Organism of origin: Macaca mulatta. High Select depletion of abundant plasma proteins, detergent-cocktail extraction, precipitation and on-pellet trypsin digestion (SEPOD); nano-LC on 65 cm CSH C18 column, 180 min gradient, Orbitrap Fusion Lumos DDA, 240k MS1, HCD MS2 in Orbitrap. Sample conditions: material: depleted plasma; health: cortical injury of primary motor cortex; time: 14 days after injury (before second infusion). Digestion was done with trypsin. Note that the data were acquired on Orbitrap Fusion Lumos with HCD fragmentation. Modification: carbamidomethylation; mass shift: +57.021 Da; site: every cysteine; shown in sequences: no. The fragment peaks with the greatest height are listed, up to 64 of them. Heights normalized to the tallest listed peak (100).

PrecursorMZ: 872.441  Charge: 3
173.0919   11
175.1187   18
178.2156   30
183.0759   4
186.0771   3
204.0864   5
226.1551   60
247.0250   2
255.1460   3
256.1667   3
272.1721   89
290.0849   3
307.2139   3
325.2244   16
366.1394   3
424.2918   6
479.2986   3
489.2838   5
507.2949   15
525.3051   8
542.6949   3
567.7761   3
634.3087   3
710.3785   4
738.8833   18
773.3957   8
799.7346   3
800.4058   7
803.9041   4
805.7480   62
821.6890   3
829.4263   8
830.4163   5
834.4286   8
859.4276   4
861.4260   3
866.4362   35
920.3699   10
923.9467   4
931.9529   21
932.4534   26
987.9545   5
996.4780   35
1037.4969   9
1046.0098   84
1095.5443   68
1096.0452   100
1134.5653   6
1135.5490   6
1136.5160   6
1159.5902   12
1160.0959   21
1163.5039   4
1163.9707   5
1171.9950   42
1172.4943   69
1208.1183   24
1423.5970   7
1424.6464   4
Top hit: EAPKVVEEQESRVHYTVCIWR
Confidence: 0.99
Not ruled out: none
Modifications: only the fixed ones; Share of listed intensity explained: 61%
Identified fragments:
175.1187  y1
634.3087  y4
834.4286  y6
1134.5653  y8
567.7761  y8++
738.8833  y11++
931.9529  y14++
996.4780  y15++
1046.0098  y16++
1095.5443  y17++
1159.5902  y18++
773.3957  y18+++
1208.1183  y19++
805.7480  y19+++
829.4263  y20+++
525.3051  b5
987.9545  y15-NH3++
1037.4969  y16-NH3++
183.0759  b2-H2O
507.2949  b5-H2O
173.0919  a2
866.4362  parent-H2O+++
325.2244  int. PKV
424.2918  int. PKVV
932.4534  y14++ isotope
1096.0452  y17++ isotope
1160.0959  y18++ isotope